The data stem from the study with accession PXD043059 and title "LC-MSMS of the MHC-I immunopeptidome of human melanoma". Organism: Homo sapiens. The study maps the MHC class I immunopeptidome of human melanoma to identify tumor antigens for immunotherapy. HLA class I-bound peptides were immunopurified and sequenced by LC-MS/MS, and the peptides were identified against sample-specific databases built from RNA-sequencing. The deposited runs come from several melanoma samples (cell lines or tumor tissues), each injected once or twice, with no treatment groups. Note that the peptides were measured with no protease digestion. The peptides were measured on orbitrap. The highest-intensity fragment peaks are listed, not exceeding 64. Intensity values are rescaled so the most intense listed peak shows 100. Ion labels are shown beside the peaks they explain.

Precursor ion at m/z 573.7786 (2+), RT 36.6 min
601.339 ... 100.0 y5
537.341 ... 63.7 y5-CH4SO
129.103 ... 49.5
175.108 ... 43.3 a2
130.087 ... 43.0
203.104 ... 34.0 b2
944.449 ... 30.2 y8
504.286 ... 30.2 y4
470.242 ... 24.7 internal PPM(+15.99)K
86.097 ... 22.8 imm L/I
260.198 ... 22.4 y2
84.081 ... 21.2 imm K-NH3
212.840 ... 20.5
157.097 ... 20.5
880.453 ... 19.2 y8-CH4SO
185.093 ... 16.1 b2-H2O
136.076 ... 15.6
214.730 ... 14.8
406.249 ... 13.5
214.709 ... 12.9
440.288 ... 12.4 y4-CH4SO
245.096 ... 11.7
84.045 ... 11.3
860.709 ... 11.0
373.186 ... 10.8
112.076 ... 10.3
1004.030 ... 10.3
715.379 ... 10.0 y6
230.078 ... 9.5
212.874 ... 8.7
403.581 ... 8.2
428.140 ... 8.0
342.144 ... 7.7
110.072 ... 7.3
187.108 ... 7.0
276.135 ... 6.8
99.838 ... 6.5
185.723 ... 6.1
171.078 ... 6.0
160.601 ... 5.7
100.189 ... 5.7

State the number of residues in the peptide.
A total of 10 residues.

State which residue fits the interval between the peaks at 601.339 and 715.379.
Gap of 114.040 observed, consistent with residue mass 114.043 for asparagine (N).

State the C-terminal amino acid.
Leucine or isoleucine (L/I).

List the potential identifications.
1. TTDNNPPM(+15.99)KL (0.99)

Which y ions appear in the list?
y2, y4, y5, y6 and y8.

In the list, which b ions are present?
b2.

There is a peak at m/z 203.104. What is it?
The ion b2 gives the peak at m/z 203.104; it corresponds to the first 2 residues (TT), charge 1+.